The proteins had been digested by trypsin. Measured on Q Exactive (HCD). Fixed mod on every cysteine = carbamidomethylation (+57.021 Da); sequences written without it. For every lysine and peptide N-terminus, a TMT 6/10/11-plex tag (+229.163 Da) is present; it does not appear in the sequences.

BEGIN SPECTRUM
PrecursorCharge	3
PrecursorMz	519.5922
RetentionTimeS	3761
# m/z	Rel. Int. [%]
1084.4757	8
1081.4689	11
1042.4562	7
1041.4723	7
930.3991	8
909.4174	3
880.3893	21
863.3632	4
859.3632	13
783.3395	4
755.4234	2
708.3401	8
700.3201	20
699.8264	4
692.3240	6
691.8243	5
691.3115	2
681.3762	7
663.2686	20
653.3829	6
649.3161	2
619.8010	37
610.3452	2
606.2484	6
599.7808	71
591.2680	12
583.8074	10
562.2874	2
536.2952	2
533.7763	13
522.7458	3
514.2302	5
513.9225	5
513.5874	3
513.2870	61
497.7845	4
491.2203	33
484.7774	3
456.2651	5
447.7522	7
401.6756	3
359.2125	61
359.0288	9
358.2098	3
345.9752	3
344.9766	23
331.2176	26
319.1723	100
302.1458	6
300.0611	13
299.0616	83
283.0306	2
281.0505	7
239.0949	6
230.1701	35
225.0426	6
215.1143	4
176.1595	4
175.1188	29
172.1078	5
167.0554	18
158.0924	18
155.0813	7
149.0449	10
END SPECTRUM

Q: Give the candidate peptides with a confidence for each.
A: EPGPAGRGDGDSGR
Reliability: confident, 99%

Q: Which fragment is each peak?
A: 155.0813 is internal-PG, 158.0924 is y_1-NH3, 175.1188 is y_1, 215.1143 is y_2-NH3, 230.1701 is intact tag, 302.1458 is y_3-NH3, 319.1723 is y_3, 331.2176 is a_1, 359.2125 is b_1, 401.6756 is y_8-NH3++, 447.7522 is b_7++, 456.2651 is b_2, 491.2203 is y_5, 513.2870 is b_3, 513.5874 is precursor-H2O+++, 513.9225 is precursor-H2O+++ isotope, 514.2302 is y_11-NH3++, 522.7458 is y_11++, 533.7763 is b_9++, 536.2952 is internal-PGPAGR, 562.2874 is b_10++, 591.2680 is y_13-NH3++, 599.7808 is y_13++, 606.2484 is y_6, 610.3452 is b_4, 619.8010 is b_11++, 653.3829 is a_5, 663.2686 is y_7, 681.3762 is b_5, 691.8243 is b_13++, 692.3240 is b_13++ isotope, 859.3632 is y_9-NH3, 930.3991 is y_10-NH3, 1084.4757 is y_12-NH3

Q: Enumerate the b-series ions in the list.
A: b1, b2, b3, b4, b5, b7, b9, b10, b11 and b13.

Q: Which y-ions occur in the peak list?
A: y1, y3, y5, y6, y7, y11 and y13.